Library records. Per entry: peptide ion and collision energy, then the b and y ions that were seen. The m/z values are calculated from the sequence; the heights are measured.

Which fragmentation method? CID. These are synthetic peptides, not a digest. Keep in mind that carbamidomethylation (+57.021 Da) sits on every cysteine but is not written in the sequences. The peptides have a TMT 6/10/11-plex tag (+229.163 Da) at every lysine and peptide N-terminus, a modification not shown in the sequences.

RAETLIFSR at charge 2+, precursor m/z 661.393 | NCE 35
344.203 (71) "b4++"
368.721 (10) "y6++"
386.271 (52) "b1+"
400.745 (6) "b5++"
409.219 (13) "y3+"
457.308 (45) "b2+"
522.303 (23) "y4+"
530.821 (35) "b7++"
574.337 (74) "b8++"
586.351 (94) "b3+"
635.388 (61) "y5+"
687.399 (10) "b4+"
736.435 (81) "y6+"
800.483 (19) "b5+"
865.478 (26) "y7+"
913.567 (94) "b6+"
936.515 (100) "y8+"
1060.635 (26) "b7+"
1147.667 (94) "b8+"

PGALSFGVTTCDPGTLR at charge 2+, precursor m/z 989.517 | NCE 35
384.244 (2) "b2+"
455.282 (6) "b3+"
543.325 (100) "y5+"
568.366 (5) "b4+"
655.398 (5) "b5+"
802.466 (5) "b6+"
818.383 (1) "y7+"
859.488 (5) "b7+"
919.430 (2) "y8+"
958.556 (18) "b8+"
1020.478 (3) "y9+"
1059.604 (3) "b9+"
1119.546 (1) "y10+"
1160.651 (1) "b10+"
1176.568 (5) "y11+"
1320.682 (1) "b11+"
1323.636 (2) "y12+"
1410.668 (4) "y13+"
1435.709 (86) "b12+"
1523.752 (1) "y14+"

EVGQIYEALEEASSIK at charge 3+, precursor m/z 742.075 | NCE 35
359.213 (3) "b1+"
376.276 (100) "y1+"
489.360 (55) "y2+"
576.392 (18) "y3+"
588.837 (3) "y9++"
643.361 (3) "b4+"
653.359 (2) "y10++"
663.424 (17) "y4+"
734.461 (5) "y5+"
756.445 (3) "b5+"
863.504 (3) "y6+"
919.509 (2) "b6+"
992.546 (5) "y7+"
1048.551 (3) "b7+"
1119.588 (5) "b8+"
1232.672 (5) "b9+"

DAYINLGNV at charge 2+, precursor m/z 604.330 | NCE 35
232.129 (16) "y2+"
289.151 (23) "y3+"
345.197 (2) "b1+"
402.235 (30) "y4+"
416.234 (11) "b2+"
516.278 (50) "y5+"
579.298 (27) "b3+"
629.362 (9) "y6+"
692.382 (95) "b4+"
792.425 (2) "y7+"
806.425 (100) "b5+"
919.509 (80) "b6+"
976.530 (55) "b7+"
1090.573 (7) "b8+"

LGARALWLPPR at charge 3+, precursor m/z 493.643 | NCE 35
175.119 (11) "y1+"
185.116 (2) "y3++"
272.172 (6) "y2+"
314.211 (29) "b4++"
334.698 (2) "y5++"
343.254 (6) "b1+"
349.729 (5) "b5++"
369.224 (34) "y3+"
400.276 (4) "b2+"
406.271 (9) "b6++"
426.758 (1) "y7++"
471.313 (8) "b3+"
482.309 (28) "y4+"
499.311 (28) "b7++"
540.327 (1) "y9++"
555.853 (100) "b8++"
568.838 (16) "y10++"
604.379 (22) "b9++"
652.906 (13) "b10++"
668.388 (24) "y5+"
781.472 (7) "y6+"
811.535 (2) "b6+"
852.509 (13) "y7+"
997.614 (4) "b7+"
1110.698 (3) "b8+"

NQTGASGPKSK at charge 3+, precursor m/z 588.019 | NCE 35
188.642 (3) "y1++"
344.213 (24) "b1+"
376.276 (31) "y1+"
410.786 (3) "y3++"
459.313 (55) "y4++"
463.308 (31) "y2+"
472.272 (24) "b2+"
487.824 (62) "y5++"
531.340 (52) "y6++"
566.858 (72) "y7++"
573.319 (100) "b3+"
595.369 (24) "y8++"
630.341 (17) "b4+"
645.893 (48) "y9++"
650.375 (31) "b9++"
693.891 (21) "b10++"
701.378 (55) "b5+"
709.922 (52) "y10++"
788.410 (31) "b6+"
820.566 (7) "y3+"
845.431 (17) "b7+"
917.618 (7) "y4+"
974.640 (10) "y5+"
1061.672 (7) "y6+"
1189.730 (3) "y8+"

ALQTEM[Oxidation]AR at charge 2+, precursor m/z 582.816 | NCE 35
175.119 (12) "y1+"
246.156 (8) "y2+"
301.207 (36) "b1+"
312.145 (6) "y5++"
376.174 (18) "y6++"
393.191 (59) "y3+"
414.291 (35) "b2+"
432.716 (5) "y7++"
522.234 (27) "y4+"
542.350 (85) "b3+"
623.282 (11) "y5+"
643.398 (14) "b4+"
751.340 (21) "y6+"
772.440 (100) "b5+"
864.424 (40) "y7+"
919.476 (23) "b6+"
990.513 (24) "b7+"

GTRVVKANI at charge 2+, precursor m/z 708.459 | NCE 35
388.239 (1) "b2+"
514.843 (1) "y7++"
544.340 (5) "b3+"
550.371 (18) "b6++"
565.366 (2) "y8++"
585.890 (16) "b7++"
643.409 (100) "b4+"
674.440 (6) "y4+"
742.477 (3) "b5+"
773.508 (4) "y5+"
872.577 (7) "y6+"
1129.725 (2) "y8+"
1170.772 (1) "b7+"